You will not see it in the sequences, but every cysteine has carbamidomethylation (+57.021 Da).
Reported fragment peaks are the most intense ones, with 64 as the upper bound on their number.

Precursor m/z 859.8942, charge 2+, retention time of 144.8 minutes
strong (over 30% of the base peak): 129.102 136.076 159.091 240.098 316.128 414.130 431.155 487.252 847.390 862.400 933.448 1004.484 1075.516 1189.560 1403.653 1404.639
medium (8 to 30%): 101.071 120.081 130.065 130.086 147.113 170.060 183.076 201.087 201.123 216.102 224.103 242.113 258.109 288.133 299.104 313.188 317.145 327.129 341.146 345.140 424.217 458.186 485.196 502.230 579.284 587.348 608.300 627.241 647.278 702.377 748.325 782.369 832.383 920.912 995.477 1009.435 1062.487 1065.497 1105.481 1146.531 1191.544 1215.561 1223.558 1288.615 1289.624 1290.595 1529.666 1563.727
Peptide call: WEDVNAAACDLAREV - 99%
Modified residues: only the fixed ones
Elemental formula: C72H111N21O26S
Calculated mass: 1717.7730 Da
Precursor error: +0.5 ppm
From protein: S-methylmethionine--homocysteine S-methyltransferase BHMT2 (BHMT2, Q9H2M3)
Residues: 87-101
Residues whose order the peaks leave open: W1-E2, L11-V15
Interpreted peaks: [(159.091, "immonium W"), (288.133, "a2"), (316.128, "b2"), (431.155, "b3"), (458.186, "internal EDVN"), (587.348, "y5"), (627.241, "b5-NH3"), (702.377, "y6"), (862.400, "y7"), (933.448, "y8"), (1004.484, "y9"), (1075.516, "y10"), (1189.560, "y11"), (1288.615, "y12"), (1289.624, "y12 13C"), (1403.653, "y13")]

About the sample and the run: Sample species: Homo sapiens. Proteins analysed by LC-MS/MS on a Q Exactive. Conditions of this sample: method: Q Exactive, LC-MS/MS. The fragmentation method was HCD.